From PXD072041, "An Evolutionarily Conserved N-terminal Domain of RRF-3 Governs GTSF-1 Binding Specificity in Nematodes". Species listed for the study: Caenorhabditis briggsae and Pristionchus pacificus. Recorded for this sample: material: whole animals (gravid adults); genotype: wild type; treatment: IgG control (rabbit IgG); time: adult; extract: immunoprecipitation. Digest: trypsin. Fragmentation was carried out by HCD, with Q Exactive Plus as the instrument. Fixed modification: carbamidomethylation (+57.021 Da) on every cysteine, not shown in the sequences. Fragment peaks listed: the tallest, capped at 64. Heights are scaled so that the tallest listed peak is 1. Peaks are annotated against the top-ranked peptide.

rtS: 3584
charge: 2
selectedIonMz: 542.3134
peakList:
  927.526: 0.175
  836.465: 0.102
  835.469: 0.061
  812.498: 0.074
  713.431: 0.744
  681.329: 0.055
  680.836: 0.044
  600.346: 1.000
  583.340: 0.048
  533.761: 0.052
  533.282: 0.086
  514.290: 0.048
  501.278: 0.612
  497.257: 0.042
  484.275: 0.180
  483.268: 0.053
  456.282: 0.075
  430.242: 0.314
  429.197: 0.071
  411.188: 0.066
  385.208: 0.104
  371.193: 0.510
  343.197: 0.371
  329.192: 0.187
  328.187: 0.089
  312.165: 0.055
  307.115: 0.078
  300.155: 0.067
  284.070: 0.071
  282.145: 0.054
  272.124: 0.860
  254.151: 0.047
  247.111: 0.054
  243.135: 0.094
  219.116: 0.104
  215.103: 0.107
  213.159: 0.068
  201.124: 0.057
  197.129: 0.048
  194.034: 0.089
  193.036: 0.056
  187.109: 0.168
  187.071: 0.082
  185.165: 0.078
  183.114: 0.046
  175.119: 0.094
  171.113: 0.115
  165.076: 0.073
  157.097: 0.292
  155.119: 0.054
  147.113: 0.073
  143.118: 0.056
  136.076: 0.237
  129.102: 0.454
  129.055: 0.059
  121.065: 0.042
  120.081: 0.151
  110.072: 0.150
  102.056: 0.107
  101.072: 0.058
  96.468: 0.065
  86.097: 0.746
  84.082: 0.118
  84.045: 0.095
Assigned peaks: 86.097 (L/I immonium) | 129.102 (a2) | 143.118 (internal-VA-CO) | 157.097 (b2) | 171.113 (internal-VA) | 175.119 (y1) | 185.165 (internal-VI-CO) | 187.109 (internal-VD-CO) | 213.159 (internal-VI) | 215.103 (internal-VD) | 272.124 (b3) | 312.165 (y3-NH3) | 328.187 (internal-DVI) | 329.192 (y3) | 343.197 (a4) | 371.193 (b4) | 430.242 (y4) | 456.282 (a5) | 483.268 (y5-H2O) | 484.275 (b5) | 501.278 (y5) | 583.340 (b6) | 600.346 (y6) | 713.431 (y7) | 812.498 (y8) | 927.526 (y9)
Proposed sequence: GVDVIVATPGR, confident
Molecular formula: C47H82N14O15
Theoretical neutral mass: 1082.6084 Da
Explained intensity: 72%
Bond coverage: 8 of 10
Stretches of unproven order: G1-V2, P9-G10